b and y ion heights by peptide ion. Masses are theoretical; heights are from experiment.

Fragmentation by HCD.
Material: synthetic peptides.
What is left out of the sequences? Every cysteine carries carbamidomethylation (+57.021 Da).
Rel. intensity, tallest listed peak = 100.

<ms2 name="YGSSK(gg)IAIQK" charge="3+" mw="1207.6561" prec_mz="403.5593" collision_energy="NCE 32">
<moz>147.113 221.092 230.150 275.171 308.124 319.151 388.255 395.156 407.761 451.277 459.293 494.793 572.377 637.294 750.378 814.515 821.415 901.547</moz>
<i>33 37 1 49 13 1 41 4 2 3 100 5 39 8 2 2 2 2</i>
<ann>"y1" "b2" "y4²⁺" "y2" "b3" "b5²⁺" "y3" "b4" "y6²⁺" "y7²⁺" "y4" "y8²⁺" "y5" "b5" "b6" "y6" "b7" "y7"</ann>
</ms2>

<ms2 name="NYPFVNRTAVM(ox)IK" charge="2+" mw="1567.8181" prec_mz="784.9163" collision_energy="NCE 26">
<moz>147.113 260.197 278.114 407.232 646.363 727.895 1162.600 1291.719</moz>
<i>6 6 12 6 100 12 6 18</i>
<ann>"y1" "y2" "b2" "y3" "y11²⁺" "y12²⁺" "b10" "y11"</ann>
</ms2>

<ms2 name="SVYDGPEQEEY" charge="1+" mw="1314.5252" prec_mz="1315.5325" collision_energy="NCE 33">
<moz>182.081 187.108 311.124 350.171 465.198 522.219 568.225 619.272 748.315 794.320 851.342 876.373 966.369 1005.416 1129.432</moz>
<i>32 41 18 11 8 25 43 12 27 100 54 16 10 17 10</i>
<ann>"y1" "b2" "y2" "b3" "b4" "b5" "y4" "b6" "b7" "y6" "y7" "b8" "y8" "b9" "y9"</ann>
</ms2>

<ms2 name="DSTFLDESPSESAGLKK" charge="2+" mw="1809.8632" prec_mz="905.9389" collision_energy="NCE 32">
<moz>147.113 203.066 275.208 304.114 445.313 451.182 516.350 564.266 603.382 624.309 679.293 680.851 732.425 754.386 804.909 808.336 819.457 895.368 916.510 1003.542 1132.584 1247.611 1360.695 1507.764</moz>
<i>9 2 14 32 19 30 11 12 21 9 4 13 7 13 10 3 4 3 100 80 34 95 43 4</i>
<ann>"y1" "b2" "y2" "b3" "y4" "b4" "y5" "b5" "y6" "y12²⁺" "b6" "y13²⁺" "y7" "y14²⁺" "y15²⁺" "b7" "y8" "b8" "y9" "y10" "y11" "y12" "y13" "y14"</ann>
</ms2>

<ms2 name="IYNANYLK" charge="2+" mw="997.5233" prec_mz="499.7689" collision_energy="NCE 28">
<moz>147.113 260.197 277.155 391.198 423.260 443.227 462.235 537.303 576.278 608.340 722.383 739.341 885.446</moz>
<i>8 5 16 4 5 2 2 7 4 16 100 2 67</i>
<ann>"y1" "y2" "b2" "b3" "y3" "y7²⁺" "b4" "y4" "b5" "y5" "y6" "b6" "y7"</ann>
</ms2>